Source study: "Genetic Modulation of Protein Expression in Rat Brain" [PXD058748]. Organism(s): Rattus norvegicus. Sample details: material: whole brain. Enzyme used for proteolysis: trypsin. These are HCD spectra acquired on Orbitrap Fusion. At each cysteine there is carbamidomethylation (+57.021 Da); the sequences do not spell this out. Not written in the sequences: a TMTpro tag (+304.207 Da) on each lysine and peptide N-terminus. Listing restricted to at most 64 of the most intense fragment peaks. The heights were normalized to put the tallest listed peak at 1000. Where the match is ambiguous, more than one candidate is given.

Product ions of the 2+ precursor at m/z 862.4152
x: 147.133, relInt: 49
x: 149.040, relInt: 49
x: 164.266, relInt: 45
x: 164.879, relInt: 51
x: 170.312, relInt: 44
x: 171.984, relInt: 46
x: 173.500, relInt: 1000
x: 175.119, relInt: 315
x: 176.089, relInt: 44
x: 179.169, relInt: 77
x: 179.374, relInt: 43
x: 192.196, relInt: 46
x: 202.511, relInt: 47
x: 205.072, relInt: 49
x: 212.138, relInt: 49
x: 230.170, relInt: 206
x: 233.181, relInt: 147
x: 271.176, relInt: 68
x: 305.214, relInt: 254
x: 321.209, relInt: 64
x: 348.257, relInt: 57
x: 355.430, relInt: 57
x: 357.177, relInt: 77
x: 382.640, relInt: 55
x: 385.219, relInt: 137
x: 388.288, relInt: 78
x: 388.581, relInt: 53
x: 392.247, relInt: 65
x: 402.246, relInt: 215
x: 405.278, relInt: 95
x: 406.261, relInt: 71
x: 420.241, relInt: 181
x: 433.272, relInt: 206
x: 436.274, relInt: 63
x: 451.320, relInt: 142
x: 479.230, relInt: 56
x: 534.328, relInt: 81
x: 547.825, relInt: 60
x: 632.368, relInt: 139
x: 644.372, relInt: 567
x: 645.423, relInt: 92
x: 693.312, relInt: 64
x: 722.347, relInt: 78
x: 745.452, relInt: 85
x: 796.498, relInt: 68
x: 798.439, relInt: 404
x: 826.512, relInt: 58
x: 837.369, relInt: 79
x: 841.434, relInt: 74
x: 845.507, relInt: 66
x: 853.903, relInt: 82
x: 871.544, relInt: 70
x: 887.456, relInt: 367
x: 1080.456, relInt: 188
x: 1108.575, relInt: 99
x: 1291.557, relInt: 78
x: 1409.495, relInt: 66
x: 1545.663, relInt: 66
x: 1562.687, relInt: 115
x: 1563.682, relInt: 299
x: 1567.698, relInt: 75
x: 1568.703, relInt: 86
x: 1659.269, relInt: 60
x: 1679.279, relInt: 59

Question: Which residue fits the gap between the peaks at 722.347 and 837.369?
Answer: For a gap of 115.022, the match is aspartate (D), with residue mass 115.027.

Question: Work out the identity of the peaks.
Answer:
- 175.119: y1 +R
- 402.246: y3 +NL
- 644.372: y5 +LE
- 887.456: y7 +QD
- 1291.557: y10 +CED
- 433.272: b1 +Q
- 722.347: b3 +CE
- 837.369: b4 +D
- 1080.456: b6 +QD
- 271.176: y2-17
- 385.219: y3-17
- 405.278: a1
- 853.903: precursor-17^2
- 357.177: internal QDL
- 305.214: intact tag

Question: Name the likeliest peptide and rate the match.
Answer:
  QCEDQDLENLR: 99%

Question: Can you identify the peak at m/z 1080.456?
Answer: The signal at m/z 1080.456 is annotated b6: the first 6 residues (QCEDQD), charge 1+.

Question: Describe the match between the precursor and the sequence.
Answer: Against the calculated m/z of 862.4157, the error is -0.5 ppm.

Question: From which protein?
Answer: Complement component C7 (C7, A0ABK0M8W6), residues 524 to 534.

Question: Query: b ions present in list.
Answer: b1, b3, b4 and b6.